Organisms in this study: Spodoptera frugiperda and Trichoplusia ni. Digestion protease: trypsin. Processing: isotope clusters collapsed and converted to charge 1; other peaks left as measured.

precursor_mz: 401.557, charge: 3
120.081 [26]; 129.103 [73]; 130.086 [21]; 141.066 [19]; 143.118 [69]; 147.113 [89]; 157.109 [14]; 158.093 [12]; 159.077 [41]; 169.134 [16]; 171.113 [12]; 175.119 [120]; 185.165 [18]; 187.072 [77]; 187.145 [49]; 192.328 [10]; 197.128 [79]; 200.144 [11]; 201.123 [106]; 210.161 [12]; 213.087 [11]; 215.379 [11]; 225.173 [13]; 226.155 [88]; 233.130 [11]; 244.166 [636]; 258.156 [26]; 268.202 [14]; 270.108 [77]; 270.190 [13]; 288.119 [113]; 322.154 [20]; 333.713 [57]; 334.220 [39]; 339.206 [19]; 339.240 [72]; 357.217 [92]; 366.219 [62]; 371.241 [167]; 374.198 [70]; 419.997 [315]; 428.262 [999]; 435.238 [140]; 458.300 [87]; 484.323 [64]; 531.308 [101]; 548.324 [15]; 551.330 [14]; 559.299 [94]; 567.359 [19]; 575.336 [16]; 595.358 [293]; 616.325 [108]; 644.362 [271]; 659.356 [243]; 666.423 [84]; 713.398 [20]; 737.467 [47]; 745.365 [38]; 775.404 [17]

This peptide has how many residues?
A total of 11 residues.

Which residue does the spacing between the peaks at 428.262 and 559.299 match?
Peak-to-peak difference 131.037; matches methionine (M), residue mass 131.040.

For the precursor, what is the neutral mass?
1201.649 Da, where the mass equals 3 times (m/z − 1.00728).

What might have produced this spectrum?
RLSAMGETLPK
Probability: 0.99
Not ruled out: n/a

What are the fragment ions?
147.11  y1+
244.17  y2+
458.30  y4+
644.36  y6+
775.40  y7+
270.19  b2+
428.26  b4+
559.30  b5+
616.33  b6+
745.37  b7+
129.10  y1-H2O+
130.09  y1-NH3+
226.16  y2-H2O+
339.24  y3-H2O+
531.31  a5+
141.07  internal SA-H2O
159.08  internal SA
187.07  internal GE
201.12  internal LS
270.11  internal GET-H2O
288.12  internal GET

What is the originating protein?
Uncharacterized protein LOC113492256 (LOC113492256, A0A7E5VB19, Trichoplusia ni), residues 167 to 177.

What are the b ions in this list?
b2, b4, b5, b6 and b7.

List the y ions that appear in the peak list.
y1, y2, y4, y6 and y7.